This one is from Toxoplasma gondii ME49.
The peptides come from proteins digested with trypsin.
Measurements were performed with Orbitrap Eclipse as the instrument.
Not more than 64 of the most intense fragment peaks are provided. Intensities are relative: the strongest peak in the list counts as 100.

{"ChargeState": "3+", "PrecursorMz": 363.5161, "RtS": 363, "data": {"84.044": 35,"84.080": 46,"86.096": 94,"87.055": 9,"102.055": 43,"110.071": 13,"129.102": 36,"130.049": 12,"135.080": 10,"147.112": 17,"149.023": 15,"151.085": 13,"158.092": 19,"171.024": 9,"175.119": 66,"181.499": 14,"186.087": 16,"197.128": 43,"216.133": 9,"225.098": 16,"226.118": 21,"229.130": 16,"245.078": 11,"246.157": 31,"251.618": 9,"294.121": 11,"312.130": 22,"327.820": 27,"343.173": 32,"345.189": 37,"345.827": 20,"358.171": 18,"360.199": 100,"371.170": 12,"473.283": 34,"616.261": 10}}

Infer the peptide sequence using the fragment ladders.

The precursor sits at m/z 363.5161 with charge 3+, so the neutral mass is 1087.526 Da.

Here is the y series, read from the C-terminus and starting from water plus a proton (19.018):
y1 175.119: +156.101 = R
y2 246.157: +71.038 = A
y3 360.199: +114.042 = N
y4 473.283: +113.084 = L/I
What remains between the final y ion and the whole peptide (MH+)? 615.25 = an unread stretch

b ladder (N-terminus first), start = proton (1.007):
b? 358.171: +357.164 = an unread stretch
b? 616.261: +258.090 = possibly E + E

Sequence with mass gaps: <357.164><258.090>LNAR. Leu and Ile weigh the same, so both are written L.

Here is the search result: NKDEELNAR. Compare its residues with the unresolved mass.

Gap 357.164 -> NKD (357.165)
Gap 258.090 -> EE (258.085)
The whole peptide comes to 1087.526 Da, against 1087.526 measured.

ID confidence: 98%
Peaks accounted for:
y3	360.199
imm L/I	86.096
y1	175.119
imm K-NH3	84.080
imm E	102.055
imm E-H2O	84.044
y4	473.283
y3-NH3	343.173
y2	246.157
b2-NH3	226.118
y1-NH3	158.092
b3	358.171
y2-NH3	229.130
int(NA)	186.087
int(DE)	245.078
b5	616.261
a1	87.055